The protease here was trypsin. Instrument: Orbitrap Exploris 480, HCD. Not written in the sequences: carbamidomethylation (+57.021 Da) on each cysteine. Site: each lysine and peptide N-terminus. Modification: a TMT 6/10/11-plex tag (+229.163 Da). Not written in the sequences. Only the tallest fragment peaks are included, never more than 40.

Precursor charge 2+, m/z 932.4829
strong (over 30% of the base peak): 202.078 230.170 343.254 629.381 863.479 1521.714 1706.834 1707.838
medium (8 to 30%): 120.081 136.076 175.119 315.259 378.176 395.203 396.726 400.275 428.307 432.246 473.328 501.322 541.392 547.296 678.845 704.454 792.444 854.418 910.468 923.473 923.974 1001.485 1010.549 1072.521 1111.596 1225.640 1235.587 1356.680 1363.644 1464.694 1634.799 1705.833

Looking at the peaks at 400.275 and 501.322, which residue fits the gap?
The two peaks differ by 101.047; this matches threonine (T), residue mass 101.048.

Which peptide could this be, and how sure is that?
LGTQYAFTNMIYGR [0.99]

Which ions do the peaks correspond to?
- 230.170: intact tag
- 1521.714: y13
- 863.479: b6
- 343.254: b1
- 629.381: b4
- 315.259: a1
- 1235.587: y10
- 1072.521: y9
- 792.444: b5
- 175.119: y1
- 1225.640: b9
- 923.974: parent-NH3++
- 1363.644: y11
- 1356.680: b10
- 1010.549: b7
- 501.322: b3
- 136.076: Imm-Y
- 120.081: Imm-F
- 400.275: b2
- 1001.485: y8
- 395.203: y3
- 923.473: parent-H2O++
- 378.176: y3-NH3
- 1464.694: y12
- 854.418: y7
- 1111.596: b8
- 473.328: a3

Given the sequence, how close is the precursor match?
We calculate m/z 932.4849, so the error is -2.1 ppm.